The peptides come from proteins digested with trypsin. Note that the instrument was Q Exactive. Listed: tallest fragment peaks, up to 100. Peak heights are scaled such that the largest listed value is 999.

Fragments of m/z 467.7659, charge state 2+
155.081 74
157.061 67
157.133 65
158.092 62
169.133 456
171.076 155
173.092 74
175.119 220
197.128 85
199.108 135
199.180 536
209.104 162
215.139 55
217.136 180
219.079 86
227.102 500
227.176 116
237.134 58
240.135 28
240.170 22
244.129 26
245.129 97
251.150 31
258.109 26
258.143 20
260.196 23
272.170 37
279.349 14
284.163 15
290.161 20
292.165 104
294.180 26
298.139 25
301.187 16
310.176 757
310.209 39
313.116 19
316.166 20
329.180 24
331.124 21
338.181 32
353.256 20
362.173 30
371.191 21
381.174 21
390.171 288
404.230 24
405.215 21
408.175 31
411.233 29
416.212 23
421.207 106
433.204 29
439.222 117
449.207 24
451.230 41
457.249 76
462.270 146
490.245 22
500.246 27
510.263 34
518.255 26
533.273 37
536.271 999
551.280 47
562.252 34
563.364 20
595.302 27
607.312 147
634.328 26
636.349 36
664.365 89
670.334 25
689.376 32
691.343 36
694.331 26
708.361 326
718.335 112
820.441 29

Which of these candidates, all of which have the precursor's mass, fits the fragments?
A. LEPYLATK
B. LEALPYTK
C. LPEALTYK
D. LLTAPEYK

LLTAPEYK (D). Compare the matched b and y ions: 0 for A, 0 for B, 1 for C and 6 for D.

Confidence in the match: 98%
Identified fragments:
155.081  internal TA-H2O
173.092  internal TA
197.128  internal LT-H2O
199.108  internal PE-CO
199.180  a2
215.139  internal LT
227.102  internal PE
227.176  b2
292.165  y2-H2O
298.139  internal APE
310.176  y2
310.209  b3-H2O
421.207  y3-H2O
439.222  y3
518.255  y4-H2O
536.271  y4
607.312  y5
691.343  y6-NH3
708.361  y6